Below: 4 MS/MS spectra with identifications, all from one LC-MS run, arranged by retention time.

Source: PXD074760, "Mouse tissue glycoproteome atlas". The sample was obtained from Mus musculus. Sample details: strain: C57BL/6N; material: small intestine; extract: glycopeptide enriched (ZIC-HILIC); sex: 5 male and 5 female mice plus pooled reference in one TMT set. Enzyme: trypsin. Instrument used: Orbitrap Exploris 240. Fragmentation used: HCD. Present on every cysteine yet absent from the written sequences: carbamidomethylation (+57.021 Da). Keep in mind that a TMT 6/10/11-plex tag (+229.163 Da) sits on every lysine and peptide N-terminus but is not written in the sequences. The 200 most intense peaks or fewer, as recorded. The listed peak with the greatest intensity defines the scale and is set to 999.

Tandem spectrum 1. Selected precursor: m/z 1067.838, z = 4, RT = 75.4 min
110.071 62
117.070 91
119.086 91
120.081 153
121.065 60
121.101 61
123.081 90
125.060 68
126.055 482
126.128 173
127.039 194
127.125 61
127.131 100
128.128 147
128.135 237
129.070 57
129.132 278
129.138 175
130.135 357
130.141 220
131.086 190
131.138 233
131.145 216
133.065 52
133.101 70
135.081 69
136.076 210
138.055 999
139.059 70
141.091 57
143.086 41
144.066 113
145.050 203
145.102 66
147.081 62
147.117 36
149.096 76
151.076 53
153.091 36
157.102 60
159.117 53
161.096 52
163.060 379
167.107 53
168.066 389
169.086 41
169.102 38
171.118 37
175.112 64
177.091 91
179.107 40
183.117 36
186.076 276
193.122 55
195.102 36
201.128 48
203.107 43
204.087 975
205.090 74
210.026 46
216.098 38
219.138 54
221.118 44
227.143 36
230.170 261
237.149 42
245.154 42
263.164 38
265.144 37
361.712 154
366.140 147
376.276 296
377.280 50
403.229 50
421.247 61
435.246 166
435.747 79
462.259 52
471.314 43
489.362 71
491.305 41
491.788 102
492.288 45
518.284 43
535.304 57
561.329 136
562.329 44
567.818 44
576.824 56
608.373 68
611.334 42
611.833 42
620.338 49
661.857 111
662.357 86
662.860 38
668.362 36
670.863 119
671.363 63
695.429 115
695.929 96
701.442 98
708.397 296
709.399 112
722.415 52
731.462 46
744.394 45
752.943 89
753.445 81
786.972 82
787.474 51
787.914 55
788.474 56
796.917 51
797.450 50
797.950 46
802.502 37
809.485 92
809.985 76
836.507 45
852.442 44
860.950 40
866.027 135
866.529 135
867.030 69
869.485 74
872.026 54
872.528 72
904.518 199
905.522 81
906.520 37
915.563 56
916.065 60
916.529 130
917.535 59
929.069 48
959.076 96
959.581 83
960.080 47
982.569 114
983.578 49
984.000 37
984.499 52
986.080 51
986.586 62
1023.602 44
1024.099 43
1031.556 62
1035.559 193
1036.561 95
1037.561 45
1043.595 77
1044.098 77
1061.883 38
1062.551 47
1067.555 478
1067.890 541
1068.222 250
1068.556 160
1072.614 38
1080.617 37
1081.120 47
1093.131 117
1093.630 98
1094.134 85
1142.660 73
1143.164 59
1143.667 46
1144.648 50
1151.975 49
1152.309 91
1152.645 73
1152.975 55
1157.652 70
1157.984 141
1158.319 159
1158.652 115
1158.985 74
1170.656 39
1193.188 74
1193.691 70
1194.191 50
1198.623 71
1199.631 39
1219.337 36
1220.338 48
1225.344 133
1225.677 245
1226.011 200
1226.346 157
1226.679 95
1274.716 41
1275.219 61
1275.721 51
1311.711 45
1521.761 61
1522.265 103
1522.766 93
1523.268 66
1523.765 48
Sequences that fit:
* QIHNFISTSTFSQYTVVDDIAVAKIDGASPLDK | high, 98%
Modified residues: only the fixed ones; Chemical formula: C184[13C]12H310N43[15N]3O59; Intensity explained: 33%; From protein: Alcohol dehydrogenase 1 (Adh1, P00329); Position in protein: 137-169; Taxon: Mus musculus; Neutral mass: 4267.323 Da; Order not fixed by the main ion series: Q1-I2, S9-S12, D19-I20, A23-K24, G27-A28, P30-L31
What each peak is:
110.071 → imm H
120.081 → imm F
126.128 → reporter
127.125 → reporter
127.131 → reporter
128.128 → reporter
128.135 → reporter
129.132 → reporter
129.138 → reporter
130.135 → reporter
130.141 → reporter
131.138 → reporter
131.145 → reporter
136.076 → imm Y
216.098 → int. GAS
230.170 → whole tag
237.149 → y(2)-H2O²⁺
361.712 → b(4)²⁺
376.276 → y(1)
377.280 → y(1) 13C
435.246 → b(5)²⁺
435.747 → b(5)²⁺ 13C
471.314 → b(2)
491.305 → y(2)
491.788 → b(6)²⁺
492.288 → b(6)²⁺ 13C
535.304 → b(7)²⁺
576.824 → b(8)-H2O²⁺
608.373 → b(3)
620.338 → b(9)-H2O²⁺
670.863 → b(10)-H2O²⁺
671.363 → b(10)-H2O²⁺ 13C
701.442 → y(4)
722.415 → b(4)
744.394 → b(11)-H2O²⁺
786.972 → y(11)²⁺
787.474 → y(11)²⁺ 13C
787.914 → b(12)-H2O²⁺
788.474 → y(5)
796.917 → b(12)²⁺
836.507 → y(12)²⁺
860.950 → b(13)²⁺
869.485 → b(5)
872.026 → y(13)²⁺
872.528 → y(13)²⁺ 13C
916.529 → y(7)
917.535 → y(7) 13C
982.569 → b(6)
983.578 → b(6) 13C
984.000 → b(15)-H2O²⁺
984.499 → b(15)-NH3²⁺
986.080 → y(15)²⁺
986.586 → y(15)²⁺ 13C
1031.556 → y(8)
1043.595 → y(16)²⁺
1044.098 → y(16)²⁺ 13C
1093.131 → y(17)²⁺
1093.630 → y(17)²⁺ 13C
1094.134 → y(17)²⁺ 13C2
1142.660 → y(18)²⁺
1143.164 → y(18)²⁺ 13C
1143.667 → y(18)²⁺ 13C2
1144.648 → y(9)
1170.656 → b(8)
1193.188 → y(19)²⁺
1193.691 → y(19)²⁺ 13C
1194.191 → y(19)²⁺ 13C2
1274.716 → y(20)²⁺
1275.219 → y(20)²⁺ 13C
1275.721 → y(20)²⁺ 13C2

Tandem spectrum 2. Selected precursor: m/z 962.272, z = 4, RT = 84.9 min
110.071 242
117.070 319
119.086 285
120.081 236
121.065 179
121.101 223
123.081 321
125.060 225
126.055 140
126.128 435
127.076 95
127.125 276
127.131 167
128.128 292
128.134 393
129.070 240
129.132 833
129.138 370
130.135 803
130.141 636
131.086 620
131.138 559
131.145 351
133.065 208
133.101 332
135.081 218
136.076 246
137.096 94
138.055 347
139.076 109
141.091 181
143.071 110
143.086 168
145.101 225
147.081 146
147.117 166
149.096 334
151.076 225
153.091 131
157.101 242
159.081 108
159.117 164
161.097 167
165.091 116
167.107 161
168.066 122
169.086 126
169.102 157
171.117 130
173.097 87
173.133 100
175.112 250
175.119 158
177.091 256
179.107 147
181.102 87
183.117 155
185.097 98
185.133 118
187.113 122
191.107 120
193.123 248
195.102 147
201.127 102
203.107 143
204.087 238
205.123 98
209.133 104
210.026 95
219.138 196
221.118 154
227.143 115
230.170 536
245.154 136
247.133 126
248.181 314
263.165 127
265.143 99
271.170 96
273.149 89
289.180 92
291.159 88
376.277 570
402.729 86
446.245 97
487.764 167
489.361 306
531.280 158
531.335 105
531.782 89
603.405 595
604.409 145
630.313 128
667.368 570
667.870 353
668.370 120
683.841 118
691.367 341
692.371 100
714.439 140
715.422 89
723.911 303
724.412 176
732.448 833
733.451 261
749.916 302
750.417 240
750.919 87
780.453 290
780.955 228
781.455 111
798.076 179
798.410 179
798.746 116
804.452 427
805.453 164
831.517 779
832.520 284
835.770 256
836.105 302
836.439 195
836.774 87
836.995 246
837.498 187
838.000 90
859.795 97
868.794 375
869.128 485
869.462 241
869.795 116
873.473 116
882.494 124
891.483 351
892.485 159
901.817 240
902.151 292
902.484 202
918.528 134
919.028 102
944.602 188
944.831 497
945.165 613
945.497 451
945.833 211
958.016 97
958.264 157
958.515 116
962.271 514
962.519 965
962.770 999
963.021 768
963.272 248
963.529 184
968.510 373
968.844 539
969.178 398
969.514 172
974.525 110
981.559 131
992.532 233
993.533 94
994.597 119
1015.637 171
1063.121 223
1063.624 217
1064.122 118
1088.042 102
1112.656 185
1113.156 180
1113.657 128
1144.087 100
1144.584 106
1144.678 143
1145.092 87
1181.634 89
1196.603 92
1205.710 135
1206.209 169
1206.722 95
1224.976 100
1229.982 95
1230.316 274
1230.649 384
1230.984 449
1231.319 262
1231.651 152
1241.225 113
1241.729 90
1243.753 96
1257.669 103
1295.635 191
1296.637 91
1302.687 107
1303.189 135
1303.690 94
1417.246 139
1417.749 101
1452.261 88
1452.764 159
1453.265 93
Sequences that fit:
* GAFQKNNDLILYYFSDAKTLYENFQR | fairly high, 90%
Modified residues: only the fixed ones; Chemical formula: C170[13C]12H272N39[15N]3O49; Intensity explained: 30%; From protein: Long-chain-fatty-acid--CoA ligase 5 (Acsl5, Q8JZR0); Position in protein: 58-83; Taxon: Mus musculus; Neutral mass: 3845.059 Da; Order not fixed by the main ion series: G1-D8, Y13-D16, A17-Q25
What each peak is:
120.081 → imm F
126.128 → reporter
127.125 → reporter
127.131 → reporter
128.128 → reporter
128.134 → reporter
129.132 → reporter
129.138 → reporter
130.135 → reporter
130.141 → reporter
131.138 → reporter
131.145 → reporter
136.076 → imm Y
175.119 → y(1)
230.170 → whole tag
667.368 → b(8)²⁺
667.870 → b(8)²⁺ 13C
668.370 → b(8)²⁺ 13C2
723.911 → b(9)²⁺
724.412 → b(9)²⁺ 13C
749.916 → y(10)²⁺
750.417 → y(10)²⁺ 13C
750.919 → y(10)²⁺ 13C2
780.453 → b(10)²⁺
780.955 → b(10)²⁺ 13C
781.455 → b(10)²⁺ 13C2
836.995 → b(11)²⁺
837.498 → b(11)²⁺ 13C
838.000 → b(11)²⁺ 13C2
918.528 → b(12)²⁺
919.028 → b(12)²⁺ 13C
958.016 → parent-NH3⁴⁺
958.264 → parent-NH3⁴⁺ 13C
958.515 → parent-NH3⁴⁺ 13C2
962.271 → parent⁴⁺
962.519 → parent⁴⁺ 13C
962.770 → parent⁴⁺ 13C2
963.021 → parent⁴⁺ 13C3
1144.087 → y(16)²⁺
1144.584 → y(16)²⁺ 13C
1145.092 → y(16)²⁺ 13C2

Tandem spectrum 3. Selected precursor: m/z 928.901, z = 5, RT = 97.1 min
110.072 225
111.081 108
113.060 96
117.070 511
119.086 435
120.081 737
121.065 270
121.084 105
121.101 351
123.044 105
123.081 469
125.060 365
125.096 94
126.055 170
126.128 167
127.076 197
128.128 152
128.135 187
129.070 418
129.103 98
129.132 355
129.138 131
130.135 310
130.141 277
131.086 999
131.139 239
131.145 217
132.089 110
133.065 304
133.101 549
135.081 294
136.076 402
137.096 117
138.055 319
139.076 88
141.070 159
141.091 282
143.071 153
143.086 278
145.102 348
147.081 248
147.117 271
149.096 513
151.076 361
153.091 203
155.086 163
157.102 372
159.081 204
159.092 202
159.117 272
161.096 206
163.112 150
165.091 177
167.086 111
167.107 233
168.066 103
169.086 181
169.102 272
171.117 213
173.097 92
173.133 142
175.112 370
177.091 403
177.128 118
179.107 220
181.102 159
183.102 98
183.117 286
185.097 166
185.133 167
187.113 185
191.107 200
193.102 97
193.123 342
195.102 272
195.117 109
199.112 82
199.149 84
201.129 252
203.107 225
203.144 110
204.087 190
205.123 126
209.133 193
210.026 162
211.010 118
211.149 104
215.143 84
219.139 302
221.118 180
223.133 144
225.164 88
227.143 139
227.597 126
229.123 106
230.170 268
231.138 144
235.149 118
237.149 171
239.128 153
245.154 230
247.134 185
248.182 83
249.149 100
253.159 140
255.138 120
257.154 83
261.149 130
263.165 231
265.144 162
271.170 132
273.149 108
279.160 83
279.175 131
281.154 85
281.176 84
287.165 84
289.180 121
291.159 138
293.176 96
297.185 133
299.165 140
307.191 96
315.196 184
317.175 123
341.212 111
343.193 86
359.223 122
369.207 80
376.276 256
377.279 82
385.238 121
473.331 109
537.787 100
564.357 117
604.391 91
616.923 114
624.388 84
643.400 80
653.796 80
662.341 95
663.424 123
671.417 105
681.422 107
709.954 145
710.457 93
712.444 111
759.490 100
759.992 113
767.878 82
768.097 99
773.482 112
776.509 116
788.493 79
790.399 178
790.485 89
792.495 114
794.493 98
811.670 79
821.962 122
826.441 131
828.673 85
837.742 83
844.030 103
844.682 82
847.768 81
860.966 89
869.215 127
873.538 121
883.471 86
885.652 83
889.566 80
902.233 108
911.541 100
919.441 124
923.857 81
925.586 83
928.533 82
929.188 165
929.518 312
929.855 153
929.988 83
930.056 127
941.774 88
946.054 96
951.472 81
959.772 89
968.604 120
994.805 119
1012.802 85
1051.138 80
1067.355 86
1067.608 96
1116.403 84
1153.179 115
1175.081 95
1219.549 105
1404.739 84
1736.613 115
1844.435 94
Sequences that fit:
* MTEAQEDGQSTSELIGQFGVGFYSAFLVADKVIVTSK | fairly high, 90%
Modified residues: only the fixed ones; Chemical formula: C200[13C]12H334N45[15N]3O65S; Intensity explained: 16%; From protein: Endoplasmin (Hsp90b1, P08113); Position in protein: 178-214; Taxon: Mus musculus; Neutral mass: 4639.469 Da; Order not fixed by the main ion series: M1-A4, D7-Q9, S10-Y23, S24-A25, F26-L27, A29-D30, K31-V32, T35-S36
What each peak is:
120.081 → imm F
121.084 → imm F 13C
126.128 → reporter
128.128 → reporter
128.135 → reporter
129.132 → reporter
129.138 → reporter
130.135 → reporter
130.141 → reporter
131.139 → reporter
131.145 → reporter
136.076 → imm Y
230.170 → whole tag
376.276 → y(1)
377.279 → y(1) 13C
564.357 → y(3)
616.923 → y(7)²⁺
662.341 → b(4)
663.424 → y(4)
709.954 → y(9)²⁺
710.457 → y(9)²⁺ 13C
759.490 → y(10)²⁺
759.992 → y(10)²⁺ 13C
776.509 → y(5)
790.399 → b(5)
889.566 → y(12)²⁺
919.441 → b(6)
968.604 → y(14)²⁺
1219.549 → b(9)

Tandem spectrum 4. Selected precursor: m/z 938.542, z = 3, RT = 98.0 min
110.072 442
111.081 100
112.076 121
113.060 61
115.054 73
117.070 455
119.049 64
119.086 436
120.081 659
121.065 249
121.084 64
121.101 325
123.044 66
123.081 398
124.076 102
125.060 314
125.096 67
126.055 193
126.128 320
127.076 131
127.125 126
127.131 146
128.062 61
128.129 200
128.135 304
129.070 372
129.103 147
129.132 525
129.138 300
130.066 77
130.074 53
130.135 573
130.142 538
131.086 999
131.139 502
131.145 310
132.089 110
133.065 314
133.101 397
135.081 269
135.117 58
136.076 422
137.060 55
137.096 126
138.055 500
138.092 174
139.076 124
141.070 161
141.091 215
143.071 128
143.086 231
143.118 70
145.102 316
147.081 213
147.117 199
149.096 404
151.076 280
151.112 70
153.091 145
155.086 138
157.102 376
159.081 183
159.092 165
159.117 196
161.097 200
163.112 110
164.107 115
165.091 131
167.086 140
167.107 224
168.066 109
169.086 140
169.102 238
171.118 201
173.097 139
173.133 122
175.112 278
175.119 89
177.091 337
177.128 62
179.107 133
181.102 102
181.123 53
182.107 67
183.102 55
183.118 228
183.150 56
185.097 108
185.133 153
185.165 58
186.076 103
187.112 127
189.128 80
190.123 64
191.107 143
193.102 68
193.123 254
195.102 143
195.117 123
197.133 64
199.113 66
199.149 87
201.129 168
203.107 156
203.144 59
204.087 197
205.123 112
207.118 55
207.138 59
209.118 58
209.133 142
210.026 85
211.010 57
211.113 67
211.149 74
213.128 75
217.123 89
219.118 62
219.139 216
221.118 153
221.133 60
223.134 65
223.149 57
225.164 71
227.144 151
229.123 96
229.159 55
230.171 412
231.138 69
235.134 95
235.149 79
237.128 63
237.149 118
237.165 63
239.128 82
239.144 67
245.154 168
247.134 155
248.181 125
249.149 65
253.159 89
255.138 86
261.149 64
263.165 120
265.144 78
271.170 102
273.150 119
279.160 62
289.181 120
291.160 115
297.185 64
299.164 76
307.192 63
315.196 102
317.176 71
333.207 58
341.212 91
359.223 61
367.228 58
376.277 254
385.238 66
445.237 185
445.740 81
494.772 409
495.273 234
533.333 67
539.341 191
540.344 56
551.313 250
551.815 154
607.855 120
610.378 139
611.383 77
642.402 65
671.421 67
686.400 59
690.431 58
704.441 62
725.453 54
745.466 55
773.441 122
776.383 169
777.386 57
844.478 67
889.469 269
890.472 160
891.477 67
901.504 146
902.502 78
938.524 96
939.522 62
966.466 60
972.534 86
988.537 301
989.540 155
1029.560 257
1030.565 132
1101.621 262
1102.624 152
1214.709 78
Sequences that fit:
* MDNSVLVLIVGLSTIGAGAYAYK | fairly high, 90%
Modified residues: only the fixed ones; Chemical formula: C123[13C]8H215N27[15N]2O36S; Intensity explained: 25%; From protein: Apoptosis-inducing factor 1, mitochondrial (Aifm1, Q9Z0X1); Position in protein: 63-85; Taxon: Mus musculus; Neutral mass: 2812.604 Da; Order not fixed by the main ion series: M1-V5, V10-I15
What each peak is:
126.128 → reporter
127.125 → reporter
127.131 → reporter
128.129 → reporter
128.135 → reporter
129.132 → reporter
129.138 → reporter
130.135 → reporter
130.142 → reporter
131.139 → reporter
131.145 → reporter
136.076 → imm Y
230.171 → whole tag
376.277 → y(1)
539.341 → y(2)
540.344 → y(2) 13C
610.378 → y(3)
611.383 → y(3) 13C
773.441 → y(4)
776.383 → b(5)
777.386 → b(5) 13C
844.478 → y(5)
889.469 → b(6)
890.472 → b(6) 13C
891.477 → b(6) 13C2
901.504 → y(6)
902.502 → y(6) 13C
972.534 → y(7)
988.537 → b(7)
989.540 → b(7) 13C
1029.560 → y(8)
1030.565 → y(8) 13C
1101.621 → b(8)
1102.624 → b(8) 13C
1214.709 → b(9)